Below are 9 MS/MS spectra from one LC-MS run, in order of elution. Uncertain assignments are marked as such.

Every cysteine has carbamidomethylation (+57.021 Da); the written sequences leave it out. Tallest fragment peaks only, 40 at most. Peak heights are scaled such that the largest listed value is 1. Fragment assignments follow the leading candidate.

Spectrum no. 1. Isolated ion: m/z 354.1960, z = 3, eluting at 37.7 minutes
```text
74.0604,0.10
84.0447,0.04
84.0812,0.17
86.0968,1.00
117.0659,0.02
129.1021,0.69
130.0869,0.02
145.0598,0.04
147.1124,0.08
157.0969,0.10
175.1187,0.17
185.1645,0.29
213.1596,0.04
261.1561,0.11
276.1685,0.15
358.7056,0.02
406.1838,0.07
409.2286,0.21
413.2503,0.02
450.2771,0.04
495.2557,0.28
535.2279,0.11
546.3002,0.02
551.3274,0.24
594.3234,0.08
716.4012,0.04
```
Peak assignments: y1^2+ 74.0604, K-NH3 immonium 84.0812, L/I immonium 86.0968, a2 117.0659, y1-H2O 129.1021, y1-NH3 130.0869, b2 145.0598, y1 147.1124, y7^2+ 358.7056, y8^2+ 409.2286, y5 546.3002, y7 716.4012
Likeliest peptide: SGVTGIARGDK (0.99)
PTMs: none
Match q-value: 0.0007
Protein match: Acetolactate synthase small subunit (ilvH, Q88DY9)
Organism: Pseudomonas putida
Neutral mass: 1059.566 Da

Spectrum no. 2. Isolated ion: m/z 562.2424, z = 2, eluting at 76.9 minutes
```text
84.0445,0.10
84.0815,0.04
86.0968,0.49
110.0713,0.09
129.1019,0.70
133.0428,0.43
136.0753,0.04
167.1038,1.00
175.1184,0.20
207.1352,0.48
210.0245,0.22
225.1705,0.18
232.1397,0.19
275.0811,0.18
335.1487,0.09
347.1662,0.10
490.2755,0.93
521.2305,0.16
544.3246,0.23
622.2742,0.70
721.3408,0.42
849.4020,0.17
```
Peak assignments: Q-NH3 immonium 84.0445, C(cam) immonium 133.0428, y1 175.1184, b3 275.0811, y2 335.1487, y3 521.2305, y4 622.2742, y5 721.3408, y6 849.4020
Likeliest peptide: GGCQVTWCR (0.99)
PTMs: only the fixed ones
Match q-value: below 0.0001
Protein match: Two-component response regulator (PP_1651, Q88MC2)
Organism: Pseudomonas putida
Neutral mass: 1122.470 Da

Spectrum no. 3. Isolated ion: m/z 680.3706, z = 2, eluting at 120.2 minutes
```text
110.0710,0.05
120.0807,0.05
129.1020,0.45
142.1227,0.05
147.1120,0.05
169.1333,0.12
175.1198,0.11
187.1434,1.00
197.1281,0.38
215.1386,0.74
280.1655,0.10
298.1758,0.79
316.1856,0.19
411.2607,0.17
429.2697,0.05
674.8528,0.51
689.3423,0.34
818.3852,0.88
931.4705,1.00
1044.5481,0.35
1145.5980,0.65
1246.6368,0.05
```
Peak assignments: y1-H2O 129.1020, y1 147.1120, a2 187.1434, b2-H2O 197.1281, b2 215.1386, b3-H2O 298.1758, b3 316.1856, b4-H2O 411.2607, b4 429.2697, y6 689.3423, y7 818.3852, y8 931.4705, y9 1044.5481, y10 1145.5980, y11 1246.6368
Likeliest peptide: ITTLIENGELEK (0.99)
PTMs: none
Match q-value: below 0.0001
Protein match: ferredoxin--NADP(+) reductase (fpr-II, Q88E22)
Organism: Pseudomonas putida
Neutral mass: 1358.727 Da

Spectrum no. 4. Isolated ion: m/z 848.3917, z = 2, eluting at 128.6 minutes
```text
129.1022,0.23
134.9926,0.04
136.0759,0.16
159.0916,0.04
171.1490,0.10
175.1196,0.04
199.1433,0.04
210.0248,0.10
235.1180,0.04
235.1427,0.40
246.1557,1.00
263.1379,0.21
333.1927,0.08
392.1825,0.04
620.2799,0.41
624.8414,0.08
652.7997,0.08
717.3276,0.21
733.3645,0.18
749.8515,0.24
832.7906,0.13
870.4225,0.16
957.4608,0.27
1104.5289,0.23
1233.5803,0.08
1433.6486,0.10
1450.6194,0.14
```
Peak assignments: Y immonium 136.0759, y1 175.1196, a2 235.1427, y2 246.1557, b2 263.1379, b3 392.1825, y6 620.2799, y12^2+ 652.7997, y13^2+ 717.3276, y7 733.3645, y8 870.4225, y9 957.4608, y10 1104.5289, y11 1233.5803, y13 1433.6486, b13 1450.6194
Likeliest peptide: YVEAEFSHIGAMDAR (0.99)
PTMs: none
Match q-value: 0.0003
Protein match: Adenine phosphoribosyltransferase (apt, Q88F33)
Organism: Pseudomonas putida
Neutral mass: 1694.769 Da

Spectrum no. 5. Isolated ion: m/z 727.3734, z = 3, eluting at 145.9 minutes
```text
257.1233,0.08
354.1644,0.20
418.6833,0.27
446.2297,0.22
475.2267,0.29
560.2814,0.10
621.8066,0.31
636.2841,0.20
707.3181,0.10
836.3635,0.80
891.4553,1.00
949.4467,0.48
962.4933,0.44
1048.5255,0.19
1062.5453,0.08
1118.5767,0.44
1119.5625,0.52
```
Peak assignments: internal NAA 257.1233, b8^2+ 354.1644, b9^2+ 418.6833, y8^2+ 446.2297, b10^2+ 475.2267, b12^2+ 560.2814, b7 636.2841, b8 707.3181, b9 836.3635, y8 891.4553, b10 949.4467, y9 962.4933, y11 1118.5767, b12 1119.5625
Likeliest peptide: HAGNNAAAELLGVAPTAYSQPK (0.90)
PTMs: none
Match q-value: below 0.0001
Protein match: Pyridine nucleotide-disulphide oxidoreductase family protein (PP_2867, Q88IY2)
Organism: Pseudomonas putida
Neutral mass: 2179.098 Da

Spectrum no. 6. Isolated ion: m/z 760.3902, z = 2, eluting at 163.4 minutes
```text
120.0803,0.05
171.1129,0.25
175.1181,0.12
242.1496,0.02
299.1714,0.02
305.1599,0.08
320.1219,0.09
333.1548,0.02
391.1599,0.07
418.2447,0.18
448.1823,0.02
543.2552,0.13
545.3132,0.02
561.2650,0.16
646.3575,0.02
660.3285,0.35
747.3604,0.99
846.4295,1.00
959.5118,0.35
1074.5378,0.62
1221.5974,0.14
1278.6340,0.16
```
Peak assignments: F immonium 120.0803, b2 171.1129, y1 175.1181, b3 242.1496, b4 299.1714, internal GFD 320.1219, internal GAGF 333.1548, internal AGFD 391.1599, b6-H2O 543.2552, b6 561.2650, y6 660.3285, y7 747.3604, y8 846.4295, y9 959.5118, y10 1074.5378, y11 1221.5974, y12 1278.6340
Likeliest peptide: LGAGFDIVSGGELER (0.99)
PTMs: none
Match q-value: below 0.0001
Protein match: Diaminopimelate decarboxylase (lysA-II, Q88CF4)
Organism: Pseudomonas putida
Neutral mass: 1518.766 Da

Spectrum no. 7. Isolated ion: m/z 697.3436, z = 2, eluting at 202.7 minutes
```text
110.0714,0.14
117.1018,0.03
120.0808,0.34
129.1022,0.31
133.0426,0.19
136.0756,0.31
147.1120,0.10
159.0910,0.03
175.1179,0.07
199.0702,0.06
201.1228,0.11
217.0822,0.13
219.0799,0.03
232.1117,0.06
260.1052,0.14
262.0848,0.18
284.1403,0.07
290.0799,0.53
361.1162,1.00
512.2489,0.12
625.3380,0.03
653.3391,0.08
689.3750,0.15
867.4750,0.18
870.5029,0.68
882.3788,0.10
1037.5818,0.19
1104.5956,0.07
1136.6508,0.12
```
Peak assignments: y1-H2O 129.1022, a1 133.0426, Y immonium 136.0756, y1 147.1120, W immonium 159.0910, a2 262.0848, internal PW 284.1403, b2 290.0799, b3 361.1162, internal PWID 512.2489, y7 870.5029, y9 1104.5956
Likeliest peptide: CEAYPWIDLVK (0.90)
PTMs: only the fixed ones
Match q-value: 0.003
Protein match: Transferase (PP_3134, Q88I67)
Organism: Pseudomonas putida
Neutral mass: 1392.673 Da

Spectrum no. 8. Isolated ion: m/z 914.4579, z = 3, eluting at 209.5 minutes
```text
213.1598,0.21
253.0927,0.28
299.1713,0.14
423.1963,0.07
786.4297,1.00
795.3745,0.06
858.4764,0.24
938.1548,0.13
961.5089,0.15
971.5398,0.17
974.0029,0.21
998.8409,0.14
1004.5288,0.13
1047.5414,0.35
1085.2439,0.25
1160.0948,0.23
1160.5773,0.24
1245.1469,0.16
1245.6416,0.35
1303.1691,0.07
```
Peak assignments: internal VL 213.1598, b2 253.0927, b4 423.1963, y13^2+ 786.4297, b7 795.3745, y16^2+ 974.0029, y19^2+ 1160.0948, y21^2+ 1245.1469, y21^2+ isotope 1245.6416
Likeliest peptide: HDAVCVLPYDPARDEVVLIEQFR (0.60)
Neutral mass: 2740.352 Da

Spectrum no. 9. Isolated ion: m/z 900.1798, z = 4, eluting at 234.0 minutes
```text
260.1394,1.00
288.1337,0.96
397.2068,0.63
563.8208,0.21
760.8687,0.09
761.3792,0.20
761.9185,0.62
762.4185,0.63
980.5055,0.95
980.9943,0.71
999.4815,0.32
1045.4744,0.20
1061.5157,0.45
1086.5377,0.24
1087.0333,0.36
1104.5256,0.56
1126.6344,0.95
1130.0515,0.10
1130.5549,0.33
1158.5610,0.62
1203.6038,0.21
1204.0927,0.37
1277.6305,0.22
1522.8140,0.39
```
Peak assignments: a2 260.1394, b2 288.1337, y12^2+ 760.8687, y16^2+ 980.5055, b9 1045.4744, y18^2+ 1086.5377, y18^2+ isotope 1087.0333, y19^2+ 1130.0515, y20^2+ 1203.6038, y10-NH3 1277.6305
Likeliest peptide: TWESVEQNAFFSPDPDKVPELEAYMDQLRR (0.60)
Neutral mass: 3596.690 Da

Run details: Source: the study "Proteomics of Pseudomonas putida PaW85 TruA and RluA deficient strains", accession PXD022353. The sample derives from Pseudomonas putida KT2440. Recorded for this sample: strain: PaW85 (KT2440 isogenic); material: whole cells; genotype: truA deletion; medium: M9 glucose + casamino acids; time: mid-log phase. Protein cleavage by trypsin. The instrument was LTQ Orbitrap XL.